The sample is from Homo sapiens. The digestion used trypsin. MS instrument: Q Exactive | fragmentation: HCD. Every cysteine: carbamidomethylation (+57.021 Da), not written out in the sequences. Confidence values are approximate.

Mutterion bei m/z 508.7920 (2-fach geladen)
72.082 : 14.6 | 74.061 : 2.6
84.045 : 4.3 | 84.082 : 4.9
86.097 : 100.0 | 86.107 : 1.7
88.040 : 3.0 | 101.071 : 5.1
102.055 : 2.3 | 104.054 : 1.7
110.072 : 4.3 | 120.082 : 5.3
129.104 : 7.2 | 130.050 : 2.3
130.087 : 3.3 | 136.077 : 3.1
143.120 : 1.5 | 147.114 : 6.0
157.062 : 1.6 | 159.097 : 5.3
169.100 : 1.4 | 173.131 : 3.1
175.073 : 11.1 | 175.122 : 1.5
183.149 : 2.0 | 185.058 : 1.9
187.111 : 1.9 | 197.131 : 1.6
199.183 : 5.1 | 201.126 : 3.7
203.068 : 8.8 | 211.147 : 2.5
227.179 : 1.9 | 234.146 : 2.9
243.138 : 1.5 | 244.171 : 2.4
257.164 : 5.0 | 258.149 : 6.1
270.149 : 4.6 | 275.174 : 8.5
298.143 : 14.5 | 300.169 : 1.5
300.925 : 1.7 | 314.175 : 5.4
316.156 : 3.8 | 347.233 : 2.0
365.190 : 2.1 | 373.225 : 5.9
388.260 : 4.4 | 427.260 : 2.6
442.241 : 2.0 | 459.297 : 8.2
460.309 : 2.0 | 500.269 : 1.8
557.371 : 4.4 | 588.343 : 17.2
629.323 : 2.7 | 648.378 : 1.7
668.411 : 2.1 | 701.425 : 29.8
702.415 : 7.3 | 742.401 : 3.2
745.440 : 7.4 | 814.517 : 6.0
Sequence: DSILEAIQK
Estimated confidence: confident, 99%
Lower-ranked matches: none
Elemental formula: C44H77N11O16
Calculated monoisotopic mass: 1015.5550 Da
Precursor error: +14.2 ppm
Intensity explained: 74%
Bonds covered: 7 of 8
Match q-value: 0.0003
Taxon: Homo sapiens
Precursor neutral mass: 1015.569 Da
Peptide ends: one end was not made by the enzyme
Order not shown by the fragments: D1-S2
Fragment assignments: 147.114 y1, 275.174 y2, 388.260 y3, 459.297 y4, 588.343 y5, 701.425 y6, 814.517 y7, 203.068 b2, 316.156 b3, 629.323 b6, 742.401 b7, 129.104 y1-H2O, 130.087 y1-NH3, 257.164 y2-H2O, 258.149 y2-NH3, 185.058 b2-H2O, 298.143 b3-H2O, 88.040 a1, 175.073 a2, 500.269 parent-NH3^2+, 173.131 internal SI-CO, 199.183 internal IL-CO, 201.126 internal SI, 227.179 internal IL, 243.138 internal LE, 314.175 internal LEA, 427.260 internal ILEA, 84.045 imm. E-H2O, 84.082 imm. K-NH3, 86.097 imm. L/I, 101.071 imm. Q, 102.055 imm. E